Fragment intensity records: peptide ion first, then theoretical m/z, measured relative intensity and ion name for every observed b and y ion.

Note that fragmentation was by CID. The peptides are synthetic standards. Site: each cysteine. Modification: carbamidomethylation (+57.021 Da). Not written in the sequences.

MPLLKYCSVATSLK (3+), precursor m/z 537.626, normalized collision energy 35
```
1382.7712|0.001 "y12"
1351.6748|0.001 "b12"
1269.6871|0.001 "y11"
1264.6428|0.001 "b11"
1163.5951|0.001 "b10"
1156.6030|0.003 "y10"
1092.5580|0.001 "b9"
1028.5081|0.018 "y9"
993.4896|0.002 "b8"
906.4576|0.001 "b7"
865.4448|0.008 "y8"
746.4269|0.004 "b6"
740.4156|1.000 "y13++"
732.8831|0.006 "b13++"
705.4141|0.023 "y7"
691.8892|0.204 "y12++"
676.3411|0.006 "b12++"
635.3472|0.079 "y11++"
632.8251|0.003 "b11++"
618.3821|0.017 "y6"
583.3636|0.005 "b5"
582.3012|0.003 "b10++"
578.8052|0.031 "y10++"
546.7827|0.003 "b9++"
519.3137|0.080 "y5"
514.7577|0.012 "y9++"
497.2484|0.004 "b8++"
455.2686|0.008 "b4"
453.7324|0.007 "b7++"
448.2766|0.015 "y4"
433.2260|0.008 "y8++"
353.2107|0.002 "y7++"
347.2289|0.003 "y3"
342.1846|0.030 "b3"
309.6947|0.002 "y6++"
292.1855|0.001 "b5++"
260.1969|0.002 "y2"
260.1605|0.002 "y5++"
229.1005|0.009 "b2"
224.6419|0.001 "y4++"
174.1181|0.001 "y3++"
```

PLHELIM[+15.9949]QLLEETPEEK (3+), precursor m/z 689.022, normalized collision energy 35
```
1563.8087|0.004 "b13"
1462.7610|0.002 "b12"
1362.6458|0.001 "y11"
1333.7184|0.012 "b11"
1215.6104|0.019 "y10"
1204.6759|0.054 "b10"
1091.5918|0.112 "b9"
1087.5518|0.056 "y9"
984.5034|0.013 "y16++"
978.5077|0.153 "b8"
974.4677|0.724 "y8"
927.9613|0.041 "y15++"
895.4557|0.115 "b15++"
861.3836|0.929 "y7"
859.4319|0.050 "y14++"
850.4492|0.132 "b7"
782.4080|0.662 "b13++"
738.3685|0.064 "y12++"
732.3410|0.890 "y6"
703.4138|0.137 "b6"
681.8265|0.114 "y11++"
667.3629|0.773 "b11++"
608.3088|0.071 "y10++"
603.2985|1.000 "y5"
602.8416|0.484 "b10++"
590.3297|0.095 "b5"
546.2995|0.849 "b9++"
544.2795|0.055 "y9++"
502.2508|0.555 "y4"
489.7575|0.606 "b8++"
477.2456|0.023 "b4"
431.1954|0.023 "y7++"
425.7282|0.065 "b7++"
405.1980|0.028 "y3"
352.2105|0.009 "b6++"
348.2030|0.029 "b3"
302.1529|0.014 "y5++"
276.1554|0.088 "y2"
239.1264|0.004 "b4++"
211.1441|0.020 "b2"
203.1026|0.002 "y3++"
```

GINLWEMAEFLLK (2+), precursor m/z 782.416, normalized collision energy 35
```
1417.7184|0.700 "b12"
1393.7184|0.023 "y11"
1304.6344|0.300 "b11"
1279.6755|0.016 "y10"
1191.5503|0.075 "b10"
1166.5914|0.020 "y9"
1044.4819|0.074 "b9"
980.5121|0.049 "y8"
851.4695|0.059 "y7"
844.4022|0.031 "b7"
753.9049|1.000 "y12++"
720.4291|0.135 "y6"
713.3617|0.132 "b6"
697.3629|0.890 "y11++"
649.3920|0.081 "y5"
640.3414|0.105 "y10++"
584.3191|0.075 "b5"
520.3494|0.148 "y4"
426.2384|0.026 "y7++"
398.2398|0.011 "b4"
373.2809|0.059 "y3"
285.1557|0.072 "b3"
260.1969|0.174 "y2"
```

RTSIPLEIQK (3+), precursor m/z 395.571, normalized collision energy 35
```
910.5356|0.001 "b8"
797.4516|0.005 "b7"
727.4349|0.101 "y6"
668.4090|0.007 "b6"
630.3821|0.034 "y5"
555.3250|0.002 "b5"
519.8007|0.010 "b9++"
517.2980|0.073 "y4"
464.2791|0.001 "y8++"
458.2722|0.469 "b4"
455.7715|0.015 "b8++"
420.7631|0.002 "y7++"
399.2294|0.001 "b7++"
388.2554|0.028 "y3"
364.2211|1.000 "y6++"
345.1881|0.058 "b3"
334.7081|0.026 "b6++"
278.1661|0.082 "b5++"
275.1714|0.005 "y2"
259.1526|0.004 "y4++"
258.1561|0.006 "b2"
229.6397|0.013 "b4++"
194.6314|0.001 "y3++"
147.1128|0.017 "y1"
138.0893|0.001 "y2++"
```

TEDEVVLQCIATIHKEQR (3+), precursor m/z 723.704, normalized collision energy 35
```
1359.6461|0.006 "b12"
1258.5984|0.011 "b11"
1187.5613|0.026 "b10"
1095.6270|0.007 "y9"
1074.4772|0.025 "b9"
1034.5282|0.058 "y17++"
982.5428|0.018 "y8"
933.9669|0.067 "b16++"
914.4465|0.064 "b8"
912.4935|0.221 "y15++"
869.4456|0.052 "b15++"
847.9722|0.529 "y14++"
810.4581|0.041 "y6"
805.3981|0.038 "b14++"
798.4379|1.000 "y13++"
786.3880|0.068 "b7"
748.9037|0.645 "y12++"
697.3740|0.166 "y5"
692.3617|0.577 "y11++"
673.3039|0.153 "b6"
628.3324|0.198 "y10++"
574.2355|0.140 "b5"
560.3151|0.069 "y4"
548.3171|0.051 "y9++"
491.7751|0.059 "y8++"
475.1671|0.108 "b4"
456.2565|0.122 "y7++"
432.2201|0.023 "y3"
346.1245|0.065 "b3"
303.1775|0.037 "y2"
280.6612|0.029 "y4++"
231.0975|0.092 "b2"
```